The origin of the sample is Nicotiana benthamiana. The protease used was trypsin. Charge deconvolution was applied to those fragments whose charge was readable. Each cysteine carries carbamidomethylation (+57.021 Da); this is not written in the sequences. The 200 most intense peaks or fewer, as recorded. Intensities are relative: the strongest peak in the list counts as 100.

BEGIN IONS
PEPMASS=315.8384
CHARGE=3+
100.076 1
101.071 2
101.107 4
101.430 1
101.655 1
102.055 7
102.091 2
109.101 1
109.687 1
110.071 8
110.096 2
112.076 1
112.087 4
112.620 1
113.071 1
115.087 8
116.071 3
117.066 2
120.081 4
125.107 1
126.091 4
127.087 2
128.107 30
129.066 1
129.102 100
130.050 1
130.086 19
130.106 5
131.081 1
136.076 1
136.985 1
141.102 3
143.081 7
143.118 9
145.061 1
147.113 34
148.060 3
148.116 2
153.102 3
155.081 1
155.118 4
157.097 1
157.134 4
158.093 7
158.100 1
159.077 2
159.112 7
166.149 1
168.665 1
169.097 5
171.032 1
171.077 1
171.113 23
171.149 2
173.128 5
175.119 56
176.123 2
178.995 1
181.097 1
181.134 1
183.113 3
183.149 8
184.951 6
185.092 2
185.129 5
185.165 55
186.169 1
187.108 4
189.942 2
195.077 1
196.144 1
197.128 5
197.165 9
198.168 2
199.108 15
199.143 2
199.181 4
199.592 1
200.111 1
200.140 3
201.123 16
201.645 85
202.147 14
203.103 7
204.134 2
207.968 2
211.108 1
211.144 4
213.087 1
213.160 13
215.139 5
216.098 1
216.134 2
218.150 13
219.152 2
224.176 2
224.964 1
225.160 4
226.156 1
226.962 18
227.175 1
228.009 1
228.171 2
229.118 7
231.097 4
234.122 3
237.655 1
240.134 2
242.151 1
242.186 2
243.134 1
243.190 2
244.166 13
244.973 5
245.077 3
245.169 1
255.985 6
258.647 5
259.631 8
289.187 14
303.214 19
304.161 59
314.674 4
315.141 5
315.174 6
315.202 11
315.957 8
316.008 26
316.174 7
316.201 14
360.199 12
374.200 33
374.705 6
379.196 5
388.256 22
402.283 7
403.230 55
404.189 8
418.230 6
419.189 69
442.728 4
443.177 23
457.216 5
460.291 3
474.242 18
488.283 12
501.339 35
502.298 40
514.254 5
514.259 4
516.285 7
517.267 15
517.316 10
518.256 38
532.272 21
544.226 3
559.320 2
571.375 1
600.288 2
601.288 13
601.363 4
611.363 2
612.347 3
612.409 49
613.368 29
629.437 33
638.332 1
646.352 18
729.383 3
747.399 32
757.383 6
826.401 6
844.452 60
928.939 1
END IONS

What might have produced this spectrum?
TPTEDVKR
ID confidence: confident

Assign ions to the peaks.
175.119 -> y1; 303.214 -> y2; 402.283 -> y3; 201.645 -> y3++; 646.352 -> y5; 747.399 -> y6; 374.200 -> y6++; 844.452 -> y7; 199.108 -> b2; 544.226 -> b5; 158.093 -> y1-NH3; 729.383 -> y6-H2O; 181.097 -> b2-H2O; 171.113 -> a2; 443.177 -> int PTED; 101.107 -> K immonium; 102.055 -> E immonium; 112.087 -> R-NH3 immonium; 176.123 -> y1 isotope; 202.147 -> y3++ isotope; 374.705 -> y6++ isotope

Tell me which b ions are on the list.
b2 and b5.